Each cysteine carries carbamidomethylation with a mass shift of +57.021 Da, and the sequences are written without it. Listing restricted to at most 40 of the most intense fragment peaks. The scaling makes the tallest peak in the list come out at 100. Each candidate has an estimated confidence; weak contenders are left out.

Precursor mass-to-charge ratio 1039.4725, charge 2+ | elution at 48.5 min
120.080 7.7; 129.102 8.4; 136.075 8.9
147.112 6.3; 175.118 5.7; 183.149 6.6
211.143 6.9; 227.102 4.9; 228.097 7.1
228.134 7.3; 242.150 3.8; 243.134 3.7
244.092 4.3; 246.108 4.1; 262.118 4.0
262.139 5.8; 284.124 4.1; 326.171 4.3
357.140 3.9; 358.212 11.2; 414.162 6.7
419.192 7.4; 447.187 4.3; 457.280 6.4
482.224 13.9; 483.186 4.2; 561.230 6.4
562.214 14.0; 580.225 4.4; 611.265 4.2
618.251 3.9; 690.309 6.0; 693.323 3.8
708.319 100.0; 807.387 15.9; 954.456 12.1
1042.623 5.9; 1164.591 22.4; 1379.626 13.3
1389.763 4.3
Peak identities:
120.080,Imm-F
129.102,y1-18
136.075,Imm-Y
147.112,y1
183.149,internal PI-28
211.143,internal PI
227.102,internal PE
228.097,b3-18
246.108,b3
262.118,internal GFG
262.139,y2
284.124,internal PEG
326.171,internal DPI
357.140,b4-18
358.212,internal PIF
414.162,b5-18
447.187,internal PEGY
457.280,internal PIFV
482.224,y4
483.186,internal FGYD
561.230,b6-18
562.214,internal PEGYD
611.265,y5
618.251,b7-18
690.309,y6-18
708.319,y6
807.387,y7
954.456,y8
1164.591,y10
Best candidate: SGTEGFGYDPIFVPEGYDK
Match probability: 99%
Modifications: none; Chemical formula: C96H132N20O32; Theoretical neutral mass: 2076.9317 Da; Matched intensity: 83%; Precursor neutral mass: 2076.930 Da; Residues the ladder does not order: S1-T3, E4-D9, P10-I11, G16-Y17

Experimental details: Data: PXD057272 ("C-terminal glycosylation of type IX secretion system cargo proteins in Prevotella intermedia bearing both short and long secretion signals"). Sample organism: Prevotella intermedia ATCC 25611 = DSM 20706. Experimental condition: strain: ATCC 25611; medium: brain-heart infusion and tryptic soy broth with hemin, vitamin K and cysteine; time: 24 h growth. The proteins were cleaved with trypsin. Mass spectrometer used: Orbitrap Fusion Lumos.